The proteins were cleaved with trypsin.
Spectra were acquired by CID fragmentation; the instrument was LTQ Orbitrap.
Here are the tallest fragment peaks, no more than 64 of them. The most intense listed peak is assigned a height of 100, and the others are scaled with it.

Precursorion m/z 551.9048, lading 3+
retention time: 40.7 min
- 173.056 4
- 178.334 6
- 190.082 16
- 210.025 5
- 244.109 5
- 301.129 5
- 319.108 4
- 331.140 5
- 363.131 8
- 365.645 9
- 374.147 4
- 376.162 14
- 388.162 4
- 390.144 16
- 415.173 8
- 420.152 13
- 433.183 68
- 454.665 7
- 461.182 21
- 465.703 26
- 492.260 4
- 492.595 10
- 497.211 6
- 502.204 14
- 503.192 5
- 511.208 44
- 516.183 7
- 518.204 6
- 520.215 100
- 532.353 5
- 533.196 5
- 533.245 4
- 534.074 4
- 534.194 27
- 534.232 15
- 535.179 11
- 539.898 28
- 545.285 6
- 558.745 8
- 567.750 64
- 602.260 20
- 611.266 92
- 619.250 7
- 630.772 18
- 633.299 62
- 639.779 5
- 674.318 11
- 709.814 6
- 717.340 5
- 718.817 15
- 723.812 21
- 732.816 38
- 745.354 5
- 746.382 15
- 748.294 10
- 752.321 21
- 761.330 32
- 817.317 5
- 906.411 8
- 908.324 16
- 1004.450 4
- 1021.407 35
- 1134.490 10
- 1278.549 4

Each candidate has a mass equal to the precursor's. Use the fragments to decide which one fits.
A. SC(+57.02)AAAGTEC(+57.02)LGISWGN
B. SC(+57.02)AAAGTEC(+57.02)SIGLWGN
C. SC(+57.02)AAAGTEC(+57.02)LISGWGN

Selected: C, SC(+57.02)AAAGTEC(+57.02)LISGWGN. In terms of matched b and y ions, the counts are 14 for A, 12 for B and 17 for C.

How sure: high, 99%
Identified fragments: [(520.215, "y5"), (433.183, "y4"), (633.299, "y6"), (1021.407, "b10"), (461.182, "b5"), (390.144, "b4"), (908.324, "b9"), (190.082, "y2"), (746.382, "y7"), (502.204, "y5-H2O"), (376.162, "y3"), (748.294, "b8"), (1134.490, "b11"), (906.411, "y8"), (415.173, "y4-H2O"), (619.250, "b7"), (518.204, "b6"), (503.192, "y5-NH3"), (331.140, "SGW internal"), (301.129, "GWG internal"), (244.109, "GW internal"), (173.056, "y2-NH3"), (1278.549, "b13"), (374.147, "C(+57.02)AAA internal"), (388.162, "SGWG internal"), (319.108, "b3")]